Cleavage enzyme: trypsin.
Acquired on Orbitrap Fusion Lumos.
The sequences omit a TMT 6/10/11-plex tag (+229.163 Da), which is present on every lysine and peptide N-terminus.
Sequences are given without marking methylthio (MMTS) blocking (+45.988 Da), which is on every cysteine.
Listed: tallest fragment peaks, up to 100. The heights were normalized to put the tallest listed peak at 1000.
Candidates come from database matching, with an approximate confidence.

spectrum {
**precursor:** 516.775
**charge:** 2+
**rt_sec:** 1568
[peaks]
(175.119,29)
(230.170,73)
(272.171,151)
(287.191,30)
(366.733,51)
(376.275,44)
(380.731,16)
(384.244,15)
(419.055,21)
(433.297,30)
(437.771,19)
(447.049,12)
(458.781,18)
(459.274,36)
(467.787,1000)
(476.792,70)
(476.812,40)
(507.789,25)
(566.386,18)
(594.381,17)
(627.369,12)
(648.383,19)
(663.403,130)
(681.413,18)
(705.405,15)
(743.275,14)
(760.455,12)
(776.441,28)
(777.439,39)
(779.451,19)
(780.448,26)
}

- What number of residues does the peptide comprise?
  The peptide has 7 residues.

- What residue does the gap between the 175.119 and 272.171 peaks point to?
  A gap of 97.052 fits proline (P), residue mass 97.053.

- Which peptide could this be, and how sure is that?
  GPPLS[Phospho]PR [very high, 99%]

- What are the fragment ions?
  175.119 = y1; 230.170 = tag ion; 272.171 = y2; 287.191 = b1; 384.244 = b2; 467.787 = prec-H3PO4^2; 566.386 = a4; 594.381 = b4; 648.383 = y6-H3PO4; 663.403 = b5-H3PO4; 760.455 = b6-H3PO4

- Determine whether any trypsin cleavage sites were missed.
  None were missed.

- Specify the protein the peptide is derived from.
  Queuosine 5'-phosphate N-glycosylase/hydrolase (QNG1, G3X8U3), residues 2 to 8.

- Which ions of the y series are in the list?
  y1 and y2.